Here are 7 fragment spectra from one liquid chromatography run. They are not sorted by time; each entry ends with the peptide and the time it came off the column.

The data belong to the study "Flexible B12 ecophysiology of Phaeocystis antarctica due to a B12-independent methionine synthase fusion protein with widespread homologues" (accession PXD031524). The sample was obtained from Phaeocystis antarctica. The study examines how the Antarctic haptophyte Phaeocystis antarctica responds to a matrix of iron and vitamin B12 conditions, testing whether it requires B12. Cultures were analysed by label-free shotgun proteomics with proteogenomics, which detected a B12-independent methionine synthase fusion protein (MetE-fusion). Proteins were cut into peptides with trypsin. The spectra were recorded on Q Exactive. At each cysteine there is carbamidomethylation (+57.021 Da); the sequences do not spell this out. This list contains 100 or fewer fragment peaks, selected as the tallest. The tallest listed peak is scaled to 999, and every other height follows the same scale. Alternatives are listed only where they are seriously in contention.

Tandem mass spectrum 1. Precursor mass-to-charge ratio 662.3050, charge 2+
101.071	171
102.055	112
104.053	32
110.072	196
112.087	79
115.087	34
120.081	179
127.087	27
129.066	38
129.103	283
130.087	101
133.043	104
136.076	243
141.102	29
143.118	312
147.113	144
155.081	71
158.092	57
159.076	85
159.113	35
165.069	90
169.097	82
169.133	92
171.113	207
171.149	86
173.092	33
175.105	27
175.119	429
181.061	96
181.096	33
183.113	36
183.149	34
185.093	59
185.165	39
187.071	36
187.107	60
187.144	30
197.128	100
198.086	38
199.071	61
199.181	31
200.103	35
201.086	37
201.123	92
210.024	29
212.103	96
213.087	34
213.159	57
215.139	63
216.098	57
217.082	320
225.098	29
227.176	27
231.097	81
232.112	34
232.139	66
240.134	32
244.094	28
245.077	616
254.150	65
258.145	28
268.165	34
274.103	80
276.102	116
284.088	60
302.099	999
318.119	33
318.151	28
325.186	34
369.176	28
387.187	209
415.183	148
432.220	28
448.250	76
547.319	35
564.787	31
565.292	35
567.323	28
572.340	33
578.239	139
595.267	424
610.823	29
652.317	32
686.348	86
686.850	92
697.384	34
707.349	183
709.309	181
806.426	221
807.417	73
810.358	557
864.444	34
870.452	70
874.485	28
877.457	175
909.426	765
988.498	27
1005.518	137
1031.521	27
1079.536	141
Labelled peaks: 175.119 y1 +R, 595.267 y4 +PYC, 709.309 y5 +N, 810.358 y6 +T, 909.426 y7 +V, 1079.536 y9 +GI, 245.077 b2 +DE, 302.099 b3 +G, 415.183 b4 +I, 158.092 y1-NH3, 578.239 y4-NH3, 284.088 b3-H2O, 217.082 a2, 274.103 a3, 387.187 a4, 143.118 GI-CO internal, 159.076 EG-CO internal, 171.113 GI internal, 183.113 VT-H2O internal, 185.165 IV-CO internal, 187.071 EG internal, 198.086 TN-H2O internal, 201.123 VT internal, 212.103 NP internal, 213.159 IV internal, 216.098 TN internal, 102.055 Imm-E, 112.087 Imm-R-NH3, 133.043 Imm-C(cam), 136.076 Imm-Y
Sequences that fit:
  DEGIVTNPYCR (prob. 99%)
Retention time: 38.1 min

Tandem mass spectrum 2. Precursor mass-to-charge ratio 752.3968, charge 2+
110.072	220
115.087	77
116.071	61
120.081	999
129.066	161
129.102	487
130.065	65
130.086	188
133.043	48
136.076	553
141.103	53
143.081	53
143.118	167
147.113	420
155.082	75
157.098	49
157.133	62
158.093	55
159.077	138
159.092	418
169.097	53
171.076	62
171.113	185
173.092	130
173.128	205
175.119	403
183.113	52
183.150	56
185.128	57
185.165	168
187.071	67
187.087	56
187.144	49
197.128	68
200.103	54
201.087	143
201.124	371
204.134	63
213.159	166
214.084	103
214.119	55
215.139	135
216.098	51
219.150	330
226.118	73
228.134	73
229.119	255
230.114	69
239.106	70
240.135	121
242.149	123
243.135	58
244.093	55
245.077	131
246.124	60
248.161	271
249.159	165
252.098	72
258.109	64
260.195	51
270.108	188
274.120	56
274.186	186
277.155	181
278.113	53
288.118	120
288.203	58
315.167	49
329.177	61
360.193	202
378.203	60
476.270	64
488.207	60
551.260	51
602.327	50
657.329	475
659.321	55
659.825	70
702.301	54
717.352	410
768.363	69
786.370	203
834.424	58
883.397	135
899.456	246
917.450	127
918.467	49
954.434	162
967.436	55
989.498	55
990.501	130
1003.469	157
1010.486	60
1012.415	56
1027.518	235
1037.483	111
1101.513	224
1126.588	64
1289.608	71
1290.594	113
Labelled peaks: 175.119 y1 +R, 657.329 y6, 786.370 y7 +E, 899.456 y8 +L, 1027.518 y9 +Q, 1126.588 y10 +V, 277.155 b2 +LY, 378.203 b3 +T, 158.093 y1-NH3, 768.363 y7-H2O, 1010.486 y9-NH3, 249.159 a2, 136.076 Imm-Y
Sequences that fit:
  LYTVQLEPAEANR (prob. 99%)
Retention time: 51.1 min

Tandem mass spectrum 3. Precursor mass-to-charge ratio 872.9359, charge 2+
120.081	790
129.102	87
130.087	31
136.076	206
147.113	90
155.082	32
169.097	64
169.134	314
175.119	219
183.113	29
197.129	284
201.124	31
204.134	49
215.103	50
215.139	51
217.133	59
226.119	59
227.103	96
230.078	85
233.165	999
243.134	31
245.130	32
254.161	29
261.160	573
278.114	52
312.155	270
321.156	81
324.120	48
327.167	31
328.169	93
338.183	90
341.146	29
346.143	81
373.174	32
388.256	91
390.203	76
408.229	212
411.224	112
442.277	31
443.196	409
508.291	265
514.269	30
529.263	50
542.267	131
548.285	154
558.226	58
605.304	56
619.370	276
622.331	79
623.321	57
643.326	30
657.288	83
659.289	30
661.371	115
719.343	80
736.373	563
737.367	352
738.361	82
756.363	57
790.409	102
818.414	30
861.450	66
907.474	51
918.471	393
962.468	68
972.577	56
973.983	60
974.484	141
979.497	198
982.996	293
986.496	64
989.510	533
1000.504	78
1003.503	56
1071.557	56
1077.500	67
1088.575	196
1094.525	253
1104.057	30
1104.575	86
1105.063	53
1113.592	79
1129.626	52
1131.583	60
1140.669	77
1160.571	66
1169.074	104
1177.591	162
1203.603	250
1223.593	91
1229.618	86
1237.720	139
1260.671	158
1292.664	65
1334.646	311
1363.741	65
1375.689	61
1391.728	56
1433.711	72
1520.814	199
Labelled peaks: 147.113 y1 +K, 388.256 y4 +GAL, 548.285 y5 +C, 661.371 y6 +L, 790.409 y7 +E, 861.450 y8 +A, 918.471 y9 +G, 989.510 y10 +A, 1088.575 y11 +V, 1203.603 y12 +D, 1334.646 y13 +M, 1433.711 y14 +V, 215.103 b2 +VD, 312.155 b3 +P, 411.224 b4 +V, 542.267 b5 +M, 657.288 b6 +D, 756.363 b7 +V, 129.102 y1-H2O, 130.087 y1-NH3, 1071.557 y11-NH3, 514.269 a5, 328.169 PVM internal, 346.143 VMD internal, 443.196 DPVM internal
Sequences that fit:
  VDPVMDVAGAELCGALK (prob. 99%)
Retention time: 89.1 min

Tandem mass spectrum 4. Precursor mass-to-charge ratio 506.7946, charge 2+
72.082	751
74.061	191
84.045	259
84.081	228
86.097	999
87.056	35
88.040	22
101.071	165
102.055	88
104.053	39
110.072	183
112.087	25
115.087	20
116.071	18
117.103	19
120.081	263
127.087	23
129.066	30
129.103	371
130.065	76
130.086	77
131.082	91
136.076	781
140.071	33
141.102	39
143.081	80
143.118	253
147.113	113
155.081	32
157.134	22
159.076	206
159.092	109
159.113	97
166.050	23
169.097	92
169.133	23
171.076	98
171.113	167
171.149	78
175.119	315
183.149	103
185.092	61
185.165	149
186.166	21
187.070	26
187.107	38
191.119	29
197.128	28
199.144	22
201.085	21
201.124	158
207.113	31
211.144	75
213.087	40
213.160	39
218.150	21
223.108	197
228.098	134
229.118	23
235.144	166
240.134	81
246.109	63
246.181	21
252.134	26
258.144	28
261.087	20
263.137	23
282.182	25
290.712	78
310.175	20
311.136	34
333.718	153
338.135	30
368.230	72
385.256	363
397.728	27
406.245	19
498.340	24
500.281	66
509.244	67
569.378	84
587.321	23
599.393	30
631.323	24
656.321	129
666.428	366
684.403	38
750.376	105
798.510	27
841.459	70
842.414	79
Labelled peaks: 175.119 y1 +R, 385.256 y3 +PL, 498.340 y4 +I, 569.378 y5 +A, 666.428 y6 +P, 333.718 y6++, 159.076 b2 +TG, 246.109 b3 +S, 368.230 y3-NH3, 228.098 b3-H2O, 74.061 a1, 131.082 a2, 282.182 PAI internal, 86.097 Imm-L/I, 112.087 Imm-R-NH3
Sequences that fit:
  TGSTPAIPLR (prob. 99%)
Retention time: 36.6 min

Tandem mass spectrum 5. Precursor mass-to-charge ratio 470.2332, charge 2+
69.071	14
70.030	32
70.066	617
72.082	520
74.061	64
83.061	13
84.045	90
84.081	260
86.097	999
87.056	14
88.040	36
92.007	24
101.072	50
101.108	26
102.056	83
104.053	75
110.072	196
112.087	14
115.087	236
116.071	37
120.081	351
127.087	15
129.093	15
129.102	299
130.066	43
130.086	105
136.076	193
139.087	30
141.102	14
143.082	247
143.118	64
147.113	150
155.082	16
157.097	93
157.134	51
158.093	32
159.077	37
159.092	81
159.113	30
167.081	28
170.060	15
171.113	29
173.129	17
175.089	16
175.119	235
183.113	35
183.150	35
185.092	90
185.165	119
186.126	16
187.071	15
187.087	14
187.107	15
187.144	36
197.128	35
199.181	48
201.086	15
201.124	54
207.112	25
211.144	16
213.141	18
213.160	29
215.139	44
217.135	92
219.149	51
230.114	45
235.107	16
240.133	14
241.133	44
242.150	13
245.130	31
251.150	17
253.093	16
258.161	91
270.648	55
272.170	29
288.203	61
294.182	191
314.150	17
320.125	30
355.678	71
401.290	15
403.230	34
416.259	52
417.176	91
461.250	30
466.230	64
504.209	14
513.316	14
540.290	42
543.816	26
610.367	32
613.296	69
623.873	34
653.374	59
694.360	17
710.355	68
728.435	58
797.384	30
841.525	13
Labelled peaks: 147.113 y1 +K, 294.182 y2 +F, 466.230 y4 +GD, 613.296 y5 +F, 710.355 y6 +P, 355.678 y6++, 797.384 y7 +S, 143.082 b2 +AA, 230.114 b3 +S, 129.102 y1-H2O, 130.086 y1-NH3, 115.087 a2, 320.125 FGD internal, 417.176 PFGD internal, 70.066 Imm-P, 84.081 Imm-K-NH3, 88.040 Imm-D, 101.108 Imm-K, 120.081 Imm-F
Sequences that fit:
  AASPFGDFK (prob. 99%)
Retention time: 49.1 min

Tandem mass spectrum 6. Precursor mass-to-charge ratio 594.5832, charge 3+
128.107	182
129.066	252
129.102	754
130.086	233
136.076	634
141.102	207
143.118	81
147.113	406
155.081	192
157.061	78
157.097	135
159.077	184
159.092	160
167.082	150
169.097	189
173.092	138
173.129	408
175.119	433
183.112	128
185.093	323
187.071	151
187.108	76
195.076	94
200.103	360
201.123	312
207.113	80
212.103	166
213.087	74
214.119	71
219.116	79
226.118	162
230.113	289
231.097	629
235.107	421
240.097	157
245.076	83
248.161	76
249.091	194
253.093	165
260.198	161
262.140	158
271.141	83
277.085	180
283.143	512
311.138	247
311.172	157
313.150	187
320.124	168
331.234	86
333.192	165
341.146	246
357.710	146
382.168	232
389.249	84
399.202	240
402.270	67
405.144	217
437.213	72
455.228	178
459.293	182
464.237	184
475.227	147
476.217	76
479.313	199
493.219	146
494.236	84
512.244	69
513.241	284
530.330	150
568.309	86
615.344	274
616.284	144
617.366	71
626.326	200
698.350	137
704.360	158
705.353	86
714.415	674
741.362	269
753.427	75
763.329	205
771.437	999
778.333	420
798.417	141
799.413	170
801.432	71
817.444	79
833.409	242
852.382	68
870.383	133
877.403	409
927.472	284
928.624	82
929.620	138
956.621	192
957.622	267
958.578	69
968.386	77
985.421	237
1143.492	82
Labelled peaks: 147.113 y1 +K, 262.140 y2 +D, 399.202 y3 +H, 200.103 y3++, 513.241 y4 +N, 626.326 y5 +L, 985.421 y8 +DED, 493.219 y8++, 1143.492 y10 +SA, 277.085 b2 +M[+15.9949]E, 405.144 b3 +Q, 129.102 y1-H2O, 130.086 y1-NH3, 382.168 y3-NH3, 852.382 y7-H2O, 968.386 y8-NH3, 213.087 b2-CH4SO, 341.146 b3-CH4SO, 249.091 a2
Sequences that fit:
  M[+15.9949]EQFSSADEDLNHDK (prob. 99%)
Another precursor seems to contribute: VTQTEGM[+15.9949]M[+15.9949]VGPSAGAAIK, charge 3, m/z 593.96; its peaks: 201.123 b2, 260.198 y2, 331.234 y3, 402.270 y4, 459.293 y5, 530.330 y6, 617.366 y7, 714.415 y8, 763.329 b7, 771.437 y9
Retention time: 29.1 min

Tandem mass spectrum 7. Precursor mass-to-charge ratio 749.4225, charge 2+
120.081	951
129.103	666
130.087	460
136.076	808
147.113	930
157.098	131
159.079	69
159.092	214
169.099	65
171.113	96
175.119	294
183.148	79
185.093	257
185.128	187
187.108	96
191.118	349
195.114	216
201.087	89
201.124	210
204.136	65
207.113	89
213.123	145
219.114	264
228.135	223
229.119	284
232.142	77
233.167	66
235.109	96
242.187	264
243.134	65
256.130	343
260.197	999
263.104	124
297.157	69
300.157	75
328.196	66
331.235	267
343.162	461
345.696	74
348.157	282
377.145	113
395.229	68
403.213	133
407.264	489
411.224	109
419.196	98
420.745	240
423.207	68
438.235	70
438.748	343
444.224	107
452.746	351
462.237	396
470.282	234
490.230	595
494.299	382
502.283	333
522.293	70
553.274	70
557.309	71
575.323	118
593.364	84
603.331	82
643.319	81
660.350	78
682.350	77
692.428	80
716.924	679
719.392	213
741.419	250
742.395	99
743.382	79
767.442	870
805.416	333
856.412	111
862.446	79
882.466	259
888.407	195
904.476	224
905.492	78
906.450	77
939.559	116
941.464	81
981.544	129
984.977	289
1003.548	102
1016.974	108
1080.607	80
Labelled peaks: 147.113 y1 +K, 260.197 y2 +I, 407.264 y3 +F, 494.299 y4 +S, 593.364 y5 +V, 242.187 b2 +KI, 905.492 b7, 129.103 y1-H2O, 130.087 y1-NH3, 603.331 b5-H2O, 120.081 Imm-F
Sequences that fit:
  KIHQNFHVSFIK (prob. 98%)
Retention time: 58.4 min